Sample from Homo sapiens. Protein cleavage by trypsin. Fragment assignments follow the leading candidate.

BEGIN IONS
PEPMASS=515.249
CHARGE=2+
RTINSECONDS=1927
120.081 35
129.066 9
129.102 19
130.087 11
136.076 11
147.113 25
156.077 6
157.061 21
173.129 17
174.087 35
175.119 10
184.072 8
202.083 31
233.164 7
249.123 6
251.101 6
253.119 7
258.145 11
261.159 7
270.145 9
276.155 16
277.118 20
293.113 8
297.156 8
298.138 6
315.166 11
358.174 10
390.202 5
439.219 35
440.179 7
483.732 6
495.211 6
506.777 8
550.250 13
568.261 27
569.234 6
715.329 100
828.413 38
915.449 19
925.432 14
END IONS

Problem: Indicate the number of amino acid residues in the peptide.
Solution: Peptide length = 8 residues.

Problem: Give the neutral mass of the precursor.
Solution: Using (m/z − 1.00728) × 2, the mass is 1028.483 Da.

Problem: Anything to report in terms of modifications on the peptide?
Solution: Reportable modification: yes; deamidation on Q7.

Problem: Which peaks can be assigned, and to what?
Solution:
147.113	y1 +K
276.155	y2 +Q[Deamidated]
439.219	y3 +Y
568.261	y4 +E
715.329	y5 +F
828.413	y6 +L
915.449	y7 +S
202.083	b2 +NS
315.166	b3 +L
129.102	y1-H2O
130.087	y1-NH3
258.145	y2-H2O
550.250	y4-H2O
184.072	b2-H2O
297.156	b3-H2O
298.138	b3-NH3
174.087	a2
233.164	int. LF-CO
249.123	int. FE-CO
261.159	int. LF
277.118	int. FE
293.113	int. EY
390.202	int. LFE
440.179	int. FEY
120.081	Imm-F
136.076	Imm-Y

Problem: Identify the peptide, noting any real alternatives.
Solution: NSLFEYQ[Deamidated]K 99%

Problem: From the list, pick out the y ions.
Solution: y1, y2, y3, y4, y5, y6 and y7.

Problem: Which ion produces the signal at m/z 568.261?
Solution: m/z 568.261 corresponds to y4, i.e. the last 4 residues (EYQK), charge 1+.